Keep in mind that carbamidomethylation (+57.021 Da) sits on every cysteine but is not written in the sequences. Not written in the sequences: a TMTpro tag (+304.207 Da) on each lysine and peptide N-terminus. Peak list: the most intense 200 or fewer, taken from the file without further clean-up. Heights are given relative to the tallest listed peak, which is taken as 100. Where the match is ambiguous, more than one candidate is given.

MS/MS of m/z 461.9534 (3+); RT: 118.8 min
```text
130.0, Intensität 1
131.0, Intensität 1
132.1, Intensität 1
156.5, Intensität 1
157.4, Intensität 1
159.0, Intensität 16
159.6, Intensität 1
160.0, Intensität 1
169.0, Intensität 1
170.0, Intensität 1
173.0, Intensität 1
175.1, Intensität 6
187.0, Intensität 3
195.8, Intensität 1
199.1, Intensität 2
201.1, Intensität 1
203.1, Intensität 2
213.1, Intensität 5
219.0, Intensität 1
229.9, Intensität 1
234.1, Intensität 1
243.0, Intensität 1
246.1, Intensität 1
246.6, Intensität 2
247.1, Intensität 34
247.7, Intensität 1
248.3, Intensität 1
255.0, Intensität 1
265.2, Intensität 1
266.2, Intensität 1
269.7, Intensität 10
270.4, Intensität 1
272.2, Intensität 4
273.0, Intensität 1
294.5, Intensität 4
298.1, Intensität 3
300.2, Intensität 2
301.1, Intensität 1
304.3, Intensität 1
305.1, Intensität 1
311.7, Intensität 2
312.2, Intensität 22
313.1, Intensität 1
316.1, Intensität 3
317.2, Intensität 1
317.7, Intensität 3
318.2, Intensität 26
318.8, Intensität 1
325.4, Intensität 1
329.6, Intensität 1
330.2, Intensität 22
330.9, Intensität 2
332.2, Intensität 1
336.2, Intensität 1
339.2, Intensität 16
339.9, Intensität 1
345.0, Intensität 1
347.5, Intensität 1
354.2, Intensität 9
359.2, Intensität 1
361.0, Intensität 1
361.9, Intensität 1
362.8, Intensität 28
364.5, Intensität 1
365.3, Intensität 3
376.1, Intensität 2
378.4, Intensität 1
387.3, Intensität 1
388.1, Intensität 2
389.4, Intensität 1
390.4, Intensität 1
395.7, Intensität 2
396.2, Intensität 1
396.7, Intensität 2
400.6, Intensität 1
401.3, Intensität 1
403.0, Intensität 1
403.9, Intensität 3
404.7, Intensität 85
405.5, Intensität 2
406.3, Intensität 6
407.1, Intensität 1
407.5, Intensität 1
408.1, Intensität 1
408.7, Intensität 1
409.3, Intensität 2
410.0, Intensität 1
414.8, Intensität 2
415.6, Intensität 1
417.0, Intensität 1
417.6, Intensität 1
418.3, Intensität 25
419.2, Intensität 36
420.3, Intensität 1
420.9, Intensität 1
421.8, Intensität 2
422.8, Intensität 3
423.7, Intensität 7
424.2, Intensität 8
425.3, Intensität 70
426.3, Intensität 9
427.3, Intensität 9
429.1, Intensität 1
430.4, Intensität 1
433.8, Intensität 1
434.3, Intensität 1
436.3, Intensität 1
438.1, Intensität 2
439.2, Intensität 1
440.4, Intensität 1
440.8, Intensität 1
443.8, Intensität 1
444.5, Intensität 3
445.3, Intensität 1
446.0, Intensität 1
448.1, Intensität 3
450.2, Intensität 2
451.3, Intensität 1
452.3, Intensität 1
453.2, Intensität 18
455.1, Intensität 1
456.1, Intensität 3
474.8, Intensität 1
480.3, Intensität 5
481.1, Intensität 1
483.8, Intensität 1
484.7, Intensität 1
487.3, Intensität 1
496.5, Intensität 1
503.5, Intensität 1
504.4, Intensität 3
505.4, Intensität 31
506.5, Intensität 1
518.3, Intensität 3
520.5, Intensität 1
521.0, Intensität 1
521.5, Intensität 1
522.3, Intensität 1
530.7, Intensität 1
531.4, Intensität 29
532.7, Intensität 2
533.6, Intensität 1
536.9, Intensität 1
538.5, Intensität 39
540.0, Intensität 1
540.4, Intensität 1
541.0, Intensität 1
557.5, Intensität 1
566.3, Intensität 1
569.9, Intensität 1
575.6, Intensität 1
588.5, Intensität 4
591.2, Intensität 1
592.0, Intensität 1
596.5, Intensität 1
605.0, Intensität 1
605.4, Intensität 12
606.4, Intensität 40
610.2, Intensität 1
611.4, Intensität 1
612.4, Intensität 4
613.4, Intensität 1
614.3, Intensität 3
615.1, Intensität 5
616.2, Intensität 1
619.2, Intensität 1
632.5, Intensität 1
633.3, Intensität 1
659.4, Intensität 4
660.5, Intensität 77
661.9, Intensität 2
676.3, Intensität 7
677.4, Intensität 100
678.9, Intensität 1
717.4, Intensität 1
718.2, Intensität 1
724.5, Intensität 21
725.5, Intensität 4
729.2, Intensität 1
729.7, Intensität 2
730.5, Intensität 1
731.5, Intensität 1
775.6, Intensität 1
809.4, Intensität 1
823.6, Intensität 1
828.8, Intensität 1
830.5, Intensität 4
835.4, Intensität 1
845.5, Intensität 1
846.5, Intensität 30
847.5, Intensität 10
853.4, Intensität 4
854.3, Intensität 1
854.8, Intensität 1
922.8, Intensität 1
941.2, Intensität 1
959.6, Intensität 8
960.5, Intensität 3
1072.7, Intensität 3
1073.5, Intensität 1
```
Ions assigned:
* 312.2 = y2 +HR
* 425.3 = y3 +L
* 538.5 = y4 +L
* 269.7 = y4(2+)
* 724.5 = y5 +W
* 362.8 = y5(2+)
* 853.4 = y6 +E
* 427.3 = y6(2+)
* 531.4 = b2 +LI
* 660.5 = b3 +E
* 846.5 = b4 +W
* 424.2 = b4(2+)
* 959.6 = b5 +L
* 480.3 = b5(2+)
* 1072.7 = b6 +L
* 605.4 = b7(2+) +H
* 414.8 = b4-H2O(2+)
* 418.3 = b1 or y6-H2O(2+)
* 159.0 = Imm-W
* 426.3 = y3 iso1
* 725.5 = y5 iso1
* 847.5 = b4 iso1
* 854.3 = y6 iso1
* 960.5 = b5 iso1
* 1073.5 = b6 iso1
Proposed peptide: LIEWLLHR
Assignment confidence: 0.99
Chemical formula: C60[13C]7H107N15[15N]2O14 | Theoretical neutral mass: 1382.8359 Da | Matched intensity: 41% | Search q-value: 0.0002 | Species: Mus musculus | Precursor neutral mass: 1382.838 Da

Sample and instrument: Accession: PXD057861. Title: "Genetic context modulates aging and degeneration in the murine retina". The specimen is from Mus musculus. Recorded for this sample: material: retina; mixed conditions: nine mouse strains at 4, 12 and 18 months, both sexes, plus pooled carrier channel. The proteins underwent trypsin digestion. The instrument was Orbitrap Eclipse, and the fragmentation method was CID. Low-resolution MS/MS; allow 0.5 m/z on fragment masses.